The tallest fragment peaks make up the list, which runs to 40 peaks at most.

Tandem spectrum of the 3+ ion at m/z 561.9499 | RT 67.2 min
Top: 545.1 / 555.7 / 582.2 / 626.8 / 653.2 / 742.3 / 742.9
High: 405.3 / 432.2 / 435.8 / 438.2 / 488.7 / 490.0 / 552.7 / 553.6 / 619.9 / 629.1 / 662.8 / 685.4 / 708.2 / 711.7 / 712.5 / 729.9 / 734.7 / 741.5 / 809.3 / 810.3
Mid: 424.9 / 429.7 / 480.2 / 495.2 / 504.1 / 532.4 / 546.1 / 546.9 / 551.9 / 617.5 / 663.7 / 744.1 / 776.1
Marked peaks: 432.2 = y4 | 545.1 = y5 +L | 708.2 = y6 +Y | 809.3 = y7 +T | 405.3 = y7(2+) | 504.1 = y9(2+) +VV | 711.7 = y12(2+) +YHD | 424.9 = b3 +NFY | 776.1 = b6 +HDV | 438.2 = b7(2+) +V | 488.7 = b8(2+) +T | 626.8 = b10(2+) +YL | 546.1 = y5 13C | 810.3 = y7 13C
Proposed peptide: NFYHDVVTYLGVEK
Match probability: 99%
Chemical formula: C79H114N18O23; Calculated monoisotopic mass: 1682.8304 Da; Precursor error: -1.5 ppm; Bonds covered: 8 of 13; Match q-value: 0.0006

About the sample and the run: The digest was prepared with trypsin. Fragmentation = CID. Fragments were measured at unit resolution, so match them within 0.5 m/z.